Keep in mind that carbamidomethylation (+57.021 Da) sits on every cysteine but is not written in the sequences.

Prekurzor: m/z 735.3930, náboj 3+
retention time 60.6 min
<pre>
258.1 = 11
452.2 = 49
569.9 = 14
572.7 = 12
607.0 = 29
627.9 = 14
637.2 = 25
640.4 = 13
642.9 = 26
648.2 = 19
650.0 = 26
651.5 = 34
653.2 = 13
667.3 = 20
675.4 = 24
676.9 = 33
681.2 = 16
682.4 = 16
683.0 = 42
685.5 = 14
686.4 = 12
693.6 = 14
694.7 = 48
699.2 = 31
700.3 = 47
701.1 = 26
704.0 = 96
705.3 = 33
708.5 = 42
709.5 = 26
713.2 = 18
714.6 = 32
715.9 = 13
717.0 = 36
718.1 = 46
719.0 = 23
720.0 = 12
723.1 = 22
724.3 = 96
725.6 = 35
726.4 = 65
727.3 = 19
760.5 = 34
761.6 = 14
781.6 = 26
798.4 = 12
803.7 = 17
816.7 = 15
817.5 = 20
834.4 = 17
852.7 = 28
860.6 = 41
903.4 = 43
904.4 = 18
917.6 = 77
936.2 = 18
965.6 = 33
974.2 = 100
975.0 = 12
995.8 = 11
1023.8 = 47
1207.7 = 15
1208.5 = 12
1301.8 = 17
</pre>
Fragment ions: {"y6": 648.2, "y7": 705.3, "y9": 903.4, "y9++": 452.2, "y12++": 607.0, "y13++": 675.4, "y14++": 704.0, "y15++": 760.5, "y16++": 816.7, "y17++": 860.6, "y18++": 917.6, "y19++": 974.2, "y19+++": 650.0, "y20++": 1023.8, "y20+++": 683.0, "b3": 258.1, "b7": 685.5, "b8": 798.4, "b13": 1301.8, "b13++": 651.5, "b14++": 700.3, "y9 isotope": 904.4}
What it could be:
* SAVLNSLIGHPVLPTGEN(deam)GATR, probability 0.90
PTMs: deamidation on N18
Molecular formula: C95H158N28O32
Intensity explained: 44%
Measured neutral mass: 2203.157 Da

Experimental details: Digested with trypsin. Acquired with CID fragmentation. Fragments were measured at unit resolution, so match them within 0.5 m/z.